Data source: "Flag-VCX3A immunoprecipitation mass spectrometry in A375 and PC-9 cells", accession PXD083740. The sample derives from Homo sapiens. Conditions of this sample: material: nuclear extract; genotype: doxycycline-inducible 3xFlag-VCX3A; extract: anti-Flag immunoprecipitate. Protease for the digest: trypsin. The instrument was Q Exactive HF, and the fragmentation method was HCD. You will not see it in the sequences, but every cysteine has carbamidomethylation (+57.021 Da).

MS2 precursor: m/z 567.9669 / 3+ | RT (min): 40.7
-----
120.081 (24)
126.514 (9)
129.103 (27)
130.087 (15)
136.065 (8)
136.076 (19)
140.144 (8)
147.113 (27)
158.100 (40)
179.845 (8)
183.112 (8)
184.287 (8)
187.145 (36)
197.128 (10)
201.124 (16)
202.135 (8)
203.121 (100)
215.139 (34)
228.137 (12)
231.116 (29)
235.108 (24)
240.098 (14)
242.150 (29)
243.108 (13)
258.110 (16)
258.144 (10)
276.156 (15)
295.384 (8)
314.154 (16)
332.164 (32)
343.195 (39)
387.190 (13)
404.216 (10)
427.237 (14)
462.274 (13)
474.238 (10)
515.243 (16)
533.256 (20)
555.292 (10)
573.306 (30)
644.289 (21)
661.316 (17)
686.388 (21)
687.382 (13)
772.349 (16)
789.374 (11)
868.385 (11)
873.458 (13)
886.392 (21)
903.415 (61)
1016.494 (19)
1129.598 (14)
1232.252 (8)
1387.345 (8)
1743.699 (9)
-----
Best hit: MVTLQLLNQQEQEK
Posterior probability: 99%
PTMs: none | Formula: C72H124N20O25S | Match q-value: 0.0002 | From protein: FK506-binding protein 15 (FKBP15, Q5T1M5) | Location: 923-936 | Taxon: Homo sapiens | Neutral mass: 1700.879 Da | Order not fixed by the main ion series: M1-V2, L4-Q5
Marked peaks: 147.11 [y1], 276.16 [y2], 404.22 [y3], 533.26 [y4], 661.32 [y5], 789.37 [y6], 903.42 [y7], 1016.49 [y8], 1129.60 [y9], 231.12 [b2], 332.16 [b3], 573.31 [b5], 686.39 [b6], 129.10 [y1-H2O], 130.09 [y1-NH3], 258.14 [y2-H2O], 387.19 [y3-NH3], 515.24 [y4-H2O], 644.29 [y5-NH3], 772.35 [y6-NH3], 886.39 [y7-NH3], 314.15 [b3-H2O], 427.24 [b4-H2O], 555.29 [b5-H2O], 203.12 [a2], 183.11 [int(VT-H2O)], 187.15 [int(TL-CO)], 197.13 [int(TL-H2O)], 201.12 [int(VT)], 215.14 [int(TL)], 228.14 [int(LN)], 240.10 [int(QE-H2O)], 242.15 [int(LQ)], 243.11 [int(NQ)], 258.11 [int(QE)]